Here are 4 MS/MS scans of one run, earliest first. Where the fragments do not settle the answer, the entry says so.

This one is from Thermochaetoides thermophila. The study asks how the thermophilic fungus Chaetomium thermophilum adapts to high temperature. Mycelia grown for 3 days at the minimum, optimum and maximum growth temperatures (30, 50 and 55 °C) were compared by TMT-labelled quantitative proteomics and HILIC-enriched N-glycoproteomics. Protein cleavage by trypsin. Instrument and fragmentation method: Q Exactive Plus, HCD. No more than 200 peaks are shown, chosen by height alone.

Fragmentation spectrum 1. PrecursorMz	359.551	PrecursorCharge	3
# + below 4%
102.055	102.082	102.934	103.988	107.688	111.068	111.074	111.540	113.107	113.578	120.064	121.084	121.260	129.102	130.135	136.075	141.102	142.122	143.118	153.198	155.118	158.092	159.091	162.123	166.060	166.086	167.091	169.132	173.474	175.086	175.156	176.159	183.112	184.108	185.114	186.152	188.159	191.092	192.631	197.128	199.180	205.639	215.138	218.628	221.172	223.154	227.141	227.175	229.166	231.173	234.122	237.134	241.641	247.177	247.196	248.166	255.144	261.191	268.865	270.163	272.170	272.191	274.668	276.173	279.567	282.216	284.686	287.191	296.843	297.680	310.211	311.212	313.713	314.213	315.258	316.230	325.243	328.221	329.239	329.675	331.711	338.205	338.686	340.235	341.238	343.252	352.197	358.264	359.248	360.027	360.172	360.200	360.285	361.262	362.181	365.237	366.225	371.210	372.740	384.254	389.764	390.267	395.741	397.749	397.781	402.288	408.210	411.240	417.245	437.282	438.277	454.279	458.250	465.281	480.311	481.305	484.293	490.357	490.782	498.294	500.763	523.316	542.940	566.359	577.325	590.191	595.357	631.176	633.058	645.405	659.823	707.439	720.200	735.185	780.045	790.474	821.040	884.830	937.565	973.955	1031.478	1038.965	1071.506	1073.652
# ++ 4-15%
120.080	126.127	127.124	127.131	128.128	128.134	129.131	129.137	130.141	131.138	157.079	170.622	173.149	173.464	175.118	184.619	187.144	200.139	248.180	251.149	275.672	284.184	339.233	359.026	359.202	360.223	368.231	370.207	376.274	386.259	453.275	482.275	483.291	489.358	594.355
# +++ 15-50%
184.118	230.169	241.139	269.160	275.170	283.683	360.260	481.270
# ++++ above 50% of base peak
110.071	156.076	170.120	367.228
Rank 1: (tmt)-HNILTLH - 0.98
Formula: C46[13C]4H82N13[15N]O12
Share of listed intensity explained: 60%
Backbone bonds with an ion: 6 of 6
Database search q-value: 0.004
Fragment annotation: {"156.08": "y1", "110.07": "immonium H", "367.23": "b1", "230.17": "intact tag", "481.27": "b2", "241.14": "b2++", "184.12": "b1++", "269.16": "y2", "339.23": "a1", "127.12": "tag reporter", "127.13": "tag reporter", "128.13": "tag reporter", "128.13": "tag reporter", "126.13": "tag reporter", "482.28": "b2 isotope", "368.23": "b1 isotope", "453.28": "a2", "370.21": "y3", "129.13": "tag reporter", "483.29": "y4", "129.14": "tag reporter", "131.14": "tag reporter", "251.15": "y2-H2O", "594.36": "b3", "187.14": "int LT-CO", "157.08": "y1 isotope", "130.14": "tag reporter", "184.62": "b1++ isotope", "241.64": "b2++ isotope", "310.21": "int ILT-H2O", "111.07": "immonium H isotope", "215.14": "int LT", "566.36": "a3", "231.17": "intact tag isotope", "197.13": "int LT-H2O", "577.33": "b3-NH3", "297.68": "b3++", "790.47": "b5-H2O", "454.28": "a2 isotope", "352.20": "y3-H2O", "371.21": "y3 isotope", "199.18": "int IL-CO", "595.36": "b3 isotope", "270.16": "y2 isotope", "707.44": "b4", "395.74": "b5-H2O++", "340.24": "a1 isotope", "465.28": "y4-H2O", "227.18": "int IL", "328.22": "int ILT", "311.21": "int ILT-H2O isotope", "484.29": "y4 isotope", "130.14": "tag reporter"}

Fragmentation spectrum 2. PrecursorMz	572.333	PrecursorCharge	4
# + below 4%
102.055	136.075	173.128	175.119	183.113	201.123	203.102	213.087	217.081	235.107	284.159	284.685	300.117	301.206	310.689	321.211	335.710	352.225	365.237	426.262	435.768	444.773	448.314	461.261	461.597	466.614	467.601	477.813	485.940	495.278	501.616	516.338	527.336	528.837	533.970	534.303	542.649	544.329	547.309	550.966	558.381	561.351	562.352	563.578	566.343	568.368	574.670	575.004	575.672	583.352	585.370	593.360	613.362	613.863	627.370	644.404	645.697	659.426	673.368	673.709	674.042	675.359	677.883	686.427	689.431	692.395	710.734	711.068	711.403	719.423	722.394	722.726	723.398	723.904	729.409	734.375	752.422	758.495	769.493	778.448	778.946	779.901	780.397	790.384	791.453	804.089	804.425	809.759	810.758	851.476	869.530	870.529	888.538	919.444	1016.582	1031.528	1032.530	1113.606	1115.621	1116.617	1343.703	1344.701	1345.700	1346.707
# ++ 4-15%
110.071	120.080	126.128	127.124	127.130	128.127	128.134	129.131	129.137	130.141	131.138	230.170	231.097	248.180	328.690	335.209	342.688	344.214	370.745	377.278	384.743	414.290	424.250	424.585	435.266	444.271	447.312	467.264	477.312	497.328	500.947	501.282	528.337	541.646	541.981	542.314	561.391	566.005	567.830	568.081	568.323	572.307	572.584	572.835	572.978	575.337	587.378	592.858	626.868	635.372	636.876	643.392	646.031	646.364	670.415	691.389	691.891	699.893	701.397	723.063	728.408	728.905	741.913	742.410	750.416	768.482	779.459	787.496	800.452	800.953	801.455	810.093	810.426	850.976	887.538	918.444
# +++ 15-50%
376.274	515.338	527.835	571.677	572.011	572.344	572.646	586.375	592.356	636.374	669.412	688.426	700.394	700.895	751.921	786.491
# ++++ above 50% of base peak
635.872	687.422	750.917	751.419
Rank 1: none found

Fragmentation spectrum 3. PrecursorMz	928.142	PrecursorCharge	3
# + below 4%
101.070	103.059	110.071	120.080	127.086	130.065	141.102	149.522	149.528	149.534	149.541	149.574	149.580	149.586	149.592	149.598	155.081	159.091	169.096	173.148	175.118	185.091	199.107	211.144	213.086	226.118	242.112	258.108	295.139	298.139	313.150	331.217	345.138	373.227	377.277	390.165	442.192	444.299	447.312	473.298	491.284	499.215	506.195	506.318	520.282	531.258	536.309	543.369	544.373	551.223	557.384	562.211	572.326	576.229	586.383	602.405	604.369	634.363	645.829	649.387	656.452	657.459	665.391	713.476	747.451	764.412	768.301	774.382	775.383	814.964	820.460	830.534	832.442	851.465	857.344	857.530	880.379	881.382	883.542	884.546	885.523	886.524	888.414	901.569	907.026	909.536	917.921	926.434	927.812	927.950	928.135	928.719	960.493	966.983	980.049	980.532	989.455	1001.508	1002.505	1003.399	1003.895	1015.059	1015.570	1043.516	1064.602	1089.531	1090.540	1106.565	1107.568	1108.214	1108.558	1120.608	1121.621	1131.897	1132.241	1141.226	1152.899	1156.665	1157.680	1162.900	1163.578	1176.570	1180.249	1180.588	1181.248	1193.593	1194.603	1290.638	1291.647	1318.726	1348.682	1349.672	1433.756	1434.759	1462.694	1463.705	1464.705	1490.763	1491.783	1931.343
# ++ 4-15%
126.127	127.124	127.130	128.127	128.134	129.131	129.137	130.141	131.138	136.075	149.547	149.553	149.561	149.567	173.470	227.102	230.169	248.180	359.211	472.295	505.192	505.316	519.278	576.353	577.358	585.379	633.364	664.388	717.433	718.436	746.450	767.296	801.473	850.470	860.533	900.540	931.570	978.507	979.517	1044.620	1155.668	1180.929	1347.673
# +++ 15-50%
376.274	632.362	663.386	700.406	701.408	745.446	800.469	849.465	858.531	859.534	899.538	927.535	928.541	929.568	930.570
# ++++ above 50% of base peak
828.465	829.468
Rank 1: (tmt)-TGMILIAPEYDGPSQEWSAEK(tmt) with an M+2 precursor - 0.99
Formula: C119[13C]8H196N26[15N]2O39S
Share of listed intensity explained: 42%
Backbone bonds with an ion: 18 of 20
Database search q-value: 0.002
Fragment annotation: {"745.45": "b5", "858.53": "b6", "663.39": "y4", "849.47": "y5", "632.36": "b4", "376.27": "y1", "859.53": "b6 isotope", "746.45": "b5 isotope", "230.17": "intact tag", "850.47": "y5 isotope", "576.35": "y3", "127.13": "tag reporter", "126.13": "tag reporter", "978.51": "y6", "505.32": "y2", "127.12": "tag reporter", "664.39": "y4 isotope", "129.14": "tag reporter", "979.52": "y6 isotope", "131.14": "tag reporter", "128.13": "tag reporter", "519.28": "b3", "130.14": "tag reporter", "128.13": "tag reporter", "129.13": "tag reporter", "860.53": "b6 2nd isotope", "633.36": "b4 isotope", "1155.67": "b9", "505.19": "int PEYD", "136.08": "immonium Y", "1347.67": "y10", "577.36": "y3 isotope", "747.45": "b5 2nd isotope", "1348.68": "y10 isotope", "562.21": "int PEYDG", "1156.67": "b9 isotope", "506.32": "y2 isotope", "1433.76": "b11", "1089.53": "y7-NH3", "377.28": "y1 isotope", "1462.69": "y11", "604.37": "a4", "1107.57": "y7 isotope", "159.09": "immonium W", "390.17": "int PEY", "331.22": "b1", "830.53": "a6", "1194.60": "y8 isotope", "1106.57": "y7", "491.28": "a3", "1434.76": "b11 isotope", "1090.54": "y7-NH3 isotope", "1318.73": "b10", "1490.76": "b12", "665.39": "y4 2nd isotope", "960.49": "y6-H2O", "442.19": "int PSQE", "295.14": "int PSQ-H2O", "101.07": "immonium Q", "1463.71": "y11 isotope", "242.11": "int GPS", "520.28": "b3 isotope", "1193.59": "y8", "506.20": "int PEYD isotope", "298.14": "int APE", "634.36": "b4 2nd isotope", "645.83": "y9++", "313.15": "int PSQ", "1464.71": "y11 2nd isotope", "917.92": "y14-NH3++", "926.43": "y14++", "832.44": "y5-NH3", "1176.57": "y8-NH3", "345.14": "int SQE"}

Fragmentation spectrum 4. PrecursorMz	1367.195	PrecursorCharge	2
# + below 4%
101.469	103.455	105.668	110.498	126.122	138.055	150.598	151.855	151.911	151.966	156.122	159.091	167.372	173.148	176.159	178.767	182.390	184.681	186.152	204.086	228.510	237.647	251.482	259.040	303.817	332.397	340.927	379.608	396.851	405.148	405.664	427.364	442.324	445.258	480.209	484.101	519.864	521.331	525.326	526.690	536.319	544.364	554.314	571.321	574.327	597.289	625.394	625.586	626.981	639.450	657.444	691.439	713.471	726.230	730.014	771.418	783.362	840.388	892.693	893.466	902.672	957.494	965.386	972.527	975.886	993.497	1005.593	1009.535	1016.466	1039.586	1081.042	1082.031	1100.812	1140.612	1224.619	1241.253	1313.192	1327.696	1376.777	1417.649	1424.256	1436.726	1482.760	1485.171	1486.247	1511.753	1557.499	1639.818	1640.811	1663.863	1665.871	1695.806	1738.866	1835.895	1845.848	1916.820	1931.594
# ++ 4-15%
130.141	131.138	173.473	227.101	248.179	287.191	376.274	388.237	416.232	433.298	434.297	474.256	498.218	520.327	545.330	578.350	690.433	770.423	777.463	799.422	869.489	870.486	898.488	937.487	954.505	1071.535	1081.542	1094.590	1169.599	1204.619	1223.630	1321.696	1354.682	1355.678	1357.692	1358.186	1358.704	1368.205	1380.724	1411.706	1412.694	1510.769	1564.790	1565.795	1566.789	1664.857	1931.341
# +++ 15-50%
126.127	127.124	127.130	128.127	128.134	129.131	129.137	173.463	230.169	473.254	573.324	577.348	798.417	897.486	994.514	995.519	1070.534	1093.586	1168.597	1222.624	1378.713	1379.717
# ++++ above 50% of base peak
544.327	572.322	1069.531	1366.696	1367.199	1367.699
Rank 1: (tmt)-GEGVPEVGDVWGVEVGC(cam)SLGSGK(tmt) with an M+1 precursor - 0.99
Formula: C113[13C]8H192N28[15N]2O39S
Share of listed intensity explained: 83%
Backbone bonds with an ion: 21 of 22
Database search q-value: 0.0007
Fragment annotation: {"572.32": "b4", "1367.20": "parent++ isotope", "1367.70": "parent++ 2nd isotope", "544.33": "a4", "1366.70": "parent++", "1069.53": "b9", "994.51": "y8", "127.13": "tag reporter", "230.17": "intact tag", "577.35": "y4", "473.25": "b3", "126.13": "tag reporter", "798.42": "b6", "127.12": "tag reporter", "1222.62": "y10", "1378.71": "y12", "573.32": "b4 isotope", "897.49": "b7", "1070.53": "b9 isotope", "1093.59": "y9", "995.52": "y8 isotope", "1168.60": "b10", "128.13": "tag reporter", "1379.72": "y12 isotope", "129.14": "tag reporter", "128.13": "tag reporter", "129.13": "tag reporter", "131.14": "tag reporter", "130.14": "tag reporter", "416.23": "b2", "777.46": "y6", "937.49": "y7", "520.33": "y3", "433.30": "y2", "376.27": "y1", "1094.59": "y9 isotope", "545.33": "a4 isotope", "690.43": "y5", "1223.63": "y10 isotope", "1564.79": "y13", "1565.80": "y13 isotope", "1354.68": "b11", "799.42": "b6 isotope", "1169.60": "b10 isotope", "1358.19": "parent-H2O++ isotope", "498.22": "int PEVGD", "954.51": "b8", "287.19": "b1", "1368.21": "parent++ 3rd isotope", "898.49": "b7 isotope", "1321.70": "y11", "1357.69": "parent-H2O++", "869.49": "a7", "578.35": "y4 isotope", "770.42": "a6", "1664.86": "y14 isotope", "474.26": "b3 isotope", "1204.62": "y10-H2O", "1411.71": "b12", "1510.77": "b13", "388.24": "a2", "1355.68": "b11 isotope", "1081.54": "y19++ isotope", "227.10": "int PE", "1380.72": "y12 2nd isotope", "1566.79": "y13 2nd isotope", "870.49": "a7 isotope", "1071.54": "b9 2nd isotope", "597.29": "int PEVGDV", "521.33": "y3 isotope", "1663.86": "y14", "159.09": "immonium W", "1665.87": "y14 2nd isotope", "574.33": "b4 2nd isotope", "1140.61": "a10", "1835.90": "y16", "1081.04": "y19++", "445.26": "a3", "1640.81": "b14 isotope", "554.31": "b4-H2O", "691.44": "y5 isotope", "1639.82": "b14", "1738.87": "b15", "126.12": "tag reporter"}